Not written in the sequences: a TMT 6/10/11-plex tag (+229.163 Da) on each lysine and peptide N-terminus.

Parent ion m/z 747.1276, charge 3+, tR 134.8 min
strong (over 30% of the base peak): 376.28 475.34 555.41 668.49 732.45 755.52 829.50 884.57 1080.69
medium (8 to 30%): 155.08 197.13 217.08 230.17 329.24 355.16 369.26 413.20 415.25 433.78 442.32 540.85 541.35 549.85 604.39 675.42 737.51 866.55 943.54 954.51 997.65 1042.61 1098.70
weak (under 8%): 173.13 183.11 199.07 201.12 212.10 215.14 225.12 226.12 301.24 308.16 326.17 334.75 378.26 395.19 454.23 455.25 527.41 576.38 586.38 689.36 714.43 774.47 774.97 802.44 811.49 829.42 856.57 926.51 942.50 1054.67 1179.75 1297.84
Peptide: VLIISELTVVNPGAEVK
Estimated probability: 99%
Lower-ranked matches: none in contention
Precursor mass error: +0.2 ppm | Explained intensity: 83% | Bonds covered: 16 of 16 | Protein match: Replication protein A 70 kDa DNA-binding subunit (RPA1, Q24492) | Protein positions: 96-112 | Organism: Drosophila melanogaster | Neutral mass: 2238.361 Da | Stretches of unproven order: none
Matched peaks:
| m/z | ion |
|---|---|
| 829.50 | y6 |
| 884.57 | b6 |
| 668.49 | b4 |
| 555.41 | b3 |
| 376.28 | y1 |
| 1080.69 | b8-H2O |
| 475.34 | y2 |
| 755.52 | b5 |
| 732.45 | y5 |
| 604.39 | y3 |
| 442.32 | b2 |
| 230.17 | intact tag |
| 675.42 | y4 |
| 943.54 | y7 |
| 997.65 | b7 |
| 737.51 | b5-H2O |
| 415.25 | y6(2+) |
| 866.55 | b6-H2O |
| 1098.70 | b8 |
| 329.24 | b1 |
| 197.13 | internal-LT-H2O |
| 355.16 | internal-PGAE |
| 217.08 | internal-SE |
| 1042.61 | y8 |
| 155.08 | internal-PG |
| 226.12 | internal-PGA |
| 1179.75 | b9-H2O |
| 199.07 | internal-SE-H2O |
| 586.38 | y3-H2O |
| 856.57 | a6 |
| 811.49 | y6-H2O |
| 201.12 | internal-IS |
| 215.14 | internal-LT |
| 301.24 | a1 |
| 173.13 | internal-IS-CO |
| 926.51 | y7-NH3 |
| 212.10 | internal-NP |
| 183.11 | internal-IS-H2O |
| 527.41 | a3 |
| 714.43 | y5-H2O |
| 454.23 | internal-PGAEV |

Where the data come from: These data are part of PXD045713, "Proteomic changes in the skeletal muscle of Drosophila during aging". The sample is from Drosophila melanogaster. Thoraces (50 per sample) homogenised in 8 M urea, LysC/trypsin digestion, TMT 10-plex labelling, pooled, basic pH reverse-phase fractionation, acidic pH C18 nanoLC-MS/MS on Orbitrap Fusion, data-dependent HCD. Experimental condition: run type: fraction series; strain: w1118; material: thorax (skeletal muscle), male; mixed conditions: age 1 week and 8 weeks; fraction: 11. Cleaved with trypsin. Instrument and fragmentation method: Orbitrap Fusion, HCD.